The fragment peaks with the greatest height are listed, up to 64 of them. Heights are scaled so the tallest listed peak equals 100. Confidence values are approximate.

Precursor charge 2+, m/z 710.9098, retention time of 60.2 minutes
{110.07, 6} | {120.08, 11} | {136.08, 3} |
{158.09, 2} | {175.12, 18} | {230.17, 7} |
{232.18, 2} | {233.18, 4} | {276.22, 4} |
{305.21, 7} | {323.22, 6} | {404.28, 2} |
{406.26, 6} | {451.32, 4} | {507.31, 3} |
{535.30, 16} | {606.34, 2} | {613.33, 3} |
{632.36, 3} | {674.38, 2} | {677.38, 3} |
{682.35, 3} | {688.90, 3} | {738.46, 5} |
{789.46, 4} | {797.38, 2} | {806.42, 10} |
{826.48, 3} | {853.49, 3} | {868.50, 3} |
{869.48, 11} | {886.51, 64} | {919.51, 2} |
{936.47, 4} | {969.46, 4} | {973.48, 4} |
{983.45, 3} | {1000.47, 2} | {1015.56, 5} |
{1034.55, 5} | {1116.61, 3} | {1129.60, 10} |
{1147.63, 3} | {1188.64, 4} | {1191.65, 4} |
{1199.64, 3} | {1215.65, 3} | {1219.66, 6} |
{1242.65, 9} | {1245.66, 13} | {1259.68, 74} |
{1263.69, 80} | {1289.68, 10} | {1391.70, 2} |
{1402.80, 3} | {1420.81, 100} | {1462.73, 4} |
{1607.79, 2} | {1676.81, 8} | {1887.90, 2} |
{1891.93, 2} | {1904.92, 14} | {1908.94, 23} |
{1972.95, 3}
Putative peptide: [TMTpro]-TEPPGTFLVR (very strong)
Formula: C59[13C]7H106N14[15N]2O18 | Precursor error: +0.3 ppm | Cleavages seen: 6 of 9 | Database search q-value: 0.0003 | Taxon: Rattus norvegicus | Observed mass: 1419.805 Da | Order not fixed by the main ion series: P4-F7
Labelled peaks:
{110.07, 6} unknown | {120.08, 11} immonium F | {136.08, 3} unknown |
{158.09, 2} y1-NH3 | {175.12, 18} y1 | {230.17, 7} unknown |
{232.18, 2} unknown | {233.18, 4} unknown | {276.22, 4} unknown |
{305.21, 7} cleaved tag | {323.22, 6} unknown | {404.28, 2} unknown |
{406.26, 6} b1 | {451.32, 4} unknown | {507.31, 3} a2 |
{535.30, 16} b2 | {606.34, 2} unknown | {613.33, 3} int PPGTFL |
{632.36, 3} b3 | {674.38, 2} unknown | {677.38, 3} unknown |
{682.35, 3} unknown | {688.90, 3} unknown | {738.46, 5} unknown |
{789.46, 4} y7 | {797.38, 2} unknown | {806.42, 10} unknown |
{826.48, 3} unknown | {853.49, 3} unknown | {868.50, 3} y8-H2O |
{869.48, 11} unknown | {886.51, 64} y8 | {919.51, 2} unknown |
{936.47, 4} unknown | {969.46, 4} unknown | {973.48, 4} unknown |
{983.45, 3} unknown | {1000.47, 2} unknown | {1015.56, 5} y9 |
{1034.55, 5} b7 | {1116.61, 3} unknown | {1129.60, 10} unknown |
{1147.63, 3} b8 | {1188.64, 4} unknown | {1191.65, 4} unknown |
{1199.64, 3} unknown | {1215.65, 3} unknown | {1219.66, 6} unknown |
{1242.65, 9} unknown | {1245.66, 13} unknown | {1259.68, 74} unknown |
{1263.69, 80} unknown | {1289.68, 10} unknown | {1391.70, 2} unknown |
{1402.80, 3} unknown | {1420.81, 100} p | {1462.73, 4} unknown |
{1607.79, 2} unknown | {1676.81, 8} unknown | {1887.90, 2} unknown |
{1891.93, 2} unknown | {1904.92, 14} unknown | {1908.94, 23} unknown |
{1972.95, 3} unknown

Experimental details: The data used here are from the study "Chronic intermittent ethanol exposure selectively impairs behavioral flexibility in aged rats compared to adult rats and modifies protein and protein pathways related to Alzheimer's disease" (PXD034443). Species sampled: Rattus norvegicus. The sample: material: hippocampus; time: aged (70 weeks old at start); tmt mix: ethanol gavage and water gavage rats; fraction: 2. Proteolytic enzyme: trypsin. Instrument: Q Exactive HF.